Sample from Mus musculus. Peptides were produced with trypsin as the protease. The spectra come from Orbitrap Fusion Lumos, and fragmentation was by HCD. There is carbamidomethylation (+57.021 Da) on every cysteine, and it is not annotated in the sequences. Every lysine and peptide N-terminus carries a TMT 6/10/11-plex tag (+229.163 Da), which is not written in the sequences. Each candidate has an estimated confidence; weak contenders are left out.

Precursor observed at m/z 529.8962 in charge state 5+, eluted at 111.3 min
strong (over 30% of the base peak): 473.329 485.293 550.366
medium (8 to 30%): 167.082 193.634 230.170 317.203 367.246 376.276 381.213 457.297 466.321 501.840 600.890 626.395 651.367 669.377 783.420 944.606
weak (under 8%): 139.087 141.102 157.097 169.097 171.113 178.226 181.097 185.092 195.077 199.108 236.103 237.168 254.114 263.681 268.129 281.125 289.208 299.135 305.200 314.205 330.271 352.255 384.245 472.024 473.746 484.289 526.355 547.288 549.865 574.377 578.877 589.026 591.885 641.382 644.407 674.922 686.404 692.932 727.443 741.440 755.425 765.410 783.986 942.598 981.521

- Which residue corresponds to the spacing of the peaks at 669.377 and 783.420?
  Difference 114.043, in line with asparagine (N) (residue mass 114.043).

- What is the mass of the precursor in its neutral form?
  Taking the proton mass 1.00728 off the m/z and then multiplying by 5 gives 2644.445 Da.

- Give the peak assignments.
  y1 (376.276), y2 (473.329), y2(2+) (237.168), y3 (574.377), y4(2+) (466.321), y5(2+) (501.840), y6(2+) (550.366), y6(3+) (367.246), y7(2+) (600.890), y8(2+) (644.407), y9(2+) (692.932), b1 (317.203), b3 (485.293), b5 (669.377), b6 (783.420), b8 (981.521), y7-H2O(2+) (591.885), y10-H3PO4(2+) (727.443), y11-H3PO4(2+) (783.986), b5-H2O (651.367), b6-H2O (765.410), a1 (289.208), a3 (457.297), a5 (641.382), a6 (755.425), int. PA-CO (141.102), int. PS-CO (157.097), int. PS-H2O (167.082), int. PA (169.097), int. PT-CO (171.113), int. PT-H2O (181.097), int. PS (185.092), int. PT (199.108), int. PSN-H2O (281.125), int. PSN (299.135), int. PAK (526.355), intact tag (230.170)

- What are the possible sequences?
  1. SPAPSNPTLS(+79.97)PSTPAKTPK | 0.99

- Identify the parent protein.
  Myb-binding protein 1A (Mybbp1a, Q7TPV4), residues 1244 to 1262.